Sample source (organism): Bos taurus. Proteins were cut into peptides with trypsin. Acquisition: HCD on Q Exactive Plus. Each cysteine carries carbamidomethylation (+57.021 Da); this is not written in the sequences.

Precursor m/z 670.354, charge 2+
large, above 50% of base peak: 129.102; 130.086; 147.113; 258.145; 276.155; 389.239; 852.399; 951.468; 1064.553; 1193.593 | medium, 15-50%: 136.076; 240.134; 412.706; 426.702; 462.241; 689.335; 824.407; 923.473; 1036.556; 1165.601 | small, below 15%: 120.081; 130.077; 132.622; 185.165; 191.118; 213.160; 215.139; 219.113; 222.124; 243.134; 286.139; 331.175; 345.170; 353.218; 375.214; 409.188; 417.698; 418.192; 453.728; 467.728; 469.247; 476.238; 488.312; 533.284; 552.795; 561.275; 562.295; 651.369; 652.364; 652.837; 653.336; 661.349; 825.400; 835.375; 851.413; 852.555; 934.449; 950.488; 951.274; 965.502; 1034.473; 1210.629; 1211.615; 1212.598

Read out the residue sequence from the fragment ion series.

The 2+ precursor ion, m/z 670.354, has neutral mass 1338.693 Da.

From a start of water plus a proton (19.018), the y ions read from the C-terminal end:
y1 147.113: +128.095 = K
y2 276.155: +129.042 = E
y3 389.239: +113.084 = L/I
y4 488.312: +99.073 = V
y5 651.369: +163.057 = Y
y 965.502: +314.133 = a gap consistent with Q + W
Last y -> MH+ (whole peptide): 374.20 = a stretch that the mass alone does not identify

b ladder, starting at 1.007 for a proton, read from the N-terminus:
b2 219.113: +218.106 = a gap consistent with A + F
b3 375.214: +156.101 = R
b 561.275: +186.061 = a gap consistent with W, or A + D, or E + G
b 689.335: +128.060 = Q
b 852.399: +163.064 = Y
b 951.468: +99.069 = V
b 1064.553: +113.085 = L/I
b 1193.593: +129.040 = E
Last b ion to MH+ minus water: 128.10 = K

So far the sequence reads (218.106 Da)R(186.061 Da)QYVLEK, with masses in place of the unread parts. L is written for L/I.

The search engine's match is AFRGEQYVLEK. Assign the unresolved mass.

The gap of 218.106 is AF, calculated 218.106.
The gap of 186.061 is GE, calculated 186.064.
Peptide mass: 1338.693 Da (calculated).

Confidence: confident
Peak annotations: [(147.113, "y1"), (276.155, "y2"), (389.239, "y3"), (488.312, "y4"), (651.369, "y5"), (965.502, "y8"), (219.113, "b2"), (375.214, "b3"), (561.275, "b5"), (689.335, "b6"), (345.170, "b6++"), (852.399, "b7"), (426.702, "b7++"), (951.468, "b8"), (476.238, "b8++"), (1064.553, "b9"), (1193.593, "b10"), (129.102, "y1-H2O"), (130.086, "y1-NH3"), (258.145, "y2-H2O"), (835.375, "b7-NH3"), (417.698, "b7-H2O++"), (418.192, "b7-NH3++"), (934.449, "b8-NH3"), (467.728, "b8-NH3++"), (191.118, "a2"), (533.284, "a5"), (824.407, "a7"), (923.473, "a8"), (1036.556, "a9"), (1165.601, "a10"), (661.349, "precursor-H2O++"), (185.165, "internal VL-CO"), (213.160, "internal VL"), (215.139, "internal LE-CO"), (243.134, "internal LE"), (120.081, "immonium F"), (136.076, "immonium Y")]